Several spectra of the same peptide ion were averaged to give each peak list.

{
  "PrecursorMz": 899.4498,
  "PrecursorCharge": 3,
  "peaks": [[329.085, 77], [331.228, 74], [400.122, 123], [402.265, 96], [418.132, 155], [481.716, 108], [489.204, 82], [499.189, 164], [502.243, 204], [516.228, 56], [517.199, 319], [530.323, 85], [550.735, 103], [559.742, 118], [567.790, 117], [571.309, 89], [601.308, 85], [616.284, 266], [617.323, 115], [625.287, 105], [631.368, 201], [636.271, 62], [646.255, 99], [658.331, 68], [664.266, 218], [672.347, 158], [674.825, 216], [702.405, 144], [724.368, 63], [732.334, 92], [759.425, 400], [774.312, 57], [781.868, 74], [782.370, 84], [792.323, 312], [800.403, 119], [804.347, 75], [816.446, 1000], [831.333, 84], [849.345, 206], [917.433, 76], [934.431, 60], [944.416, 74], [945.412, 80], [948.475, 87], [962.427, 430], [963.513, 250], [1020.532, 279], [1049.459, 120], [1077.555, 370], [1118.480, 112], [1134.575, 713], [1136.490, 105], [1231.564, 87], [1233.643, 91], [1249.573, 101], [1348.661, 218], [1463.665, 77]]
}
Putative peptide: EC[Carbamidomethyl]GAVFQGISSLVDVGGGFGGATQAIAK
Confidence: secure, 99%
Mods: carbamidomethylation on C2 | Molecular formula: C117H186N32O39S | Order taken from the database: E1-A4, V13-D14, I26-K28
Marked peaks: b(3)-18 (329.085), y(3) (331.228), b(4)-18 (400.122), y(4) (402.265), b(4) (418.132), a(5) (489.204), b(5)-18 (499.189), b(5) (517.199), y(5) (530.323), y(13)^2+ (567.790), y(14)^2+ (617.323), y(6) (631.368), a(6) (636.271), b(6)-18 (646.255), b(6) (664.266), y(7) (702.405), y(16)^2+ (724.368), y(8) (759.425), b(7)-18 (774.312), b(7) (792.323), y(9) (816.446), b(8)-18 (831.333), b(8) (849.345), a(9) (934.431), b(9)-18 (944.416), b(9)-18 iso1 (945.412), b(9) (962.427), y(10) (963.513), y(11) (1020.532), b(10) (1049.459), y(12) (1077.555), b(11)-18 (1118.480), y(13) (1134.575), b(11) (1136.490), b(12)-18 (1231.564), y(14) (1233.643), b(12) (1249.573), p^2+ (1348.661), b(14) (1463.665)

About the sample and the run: The sample originates from Zea mays. Acquired with CID fragmentation.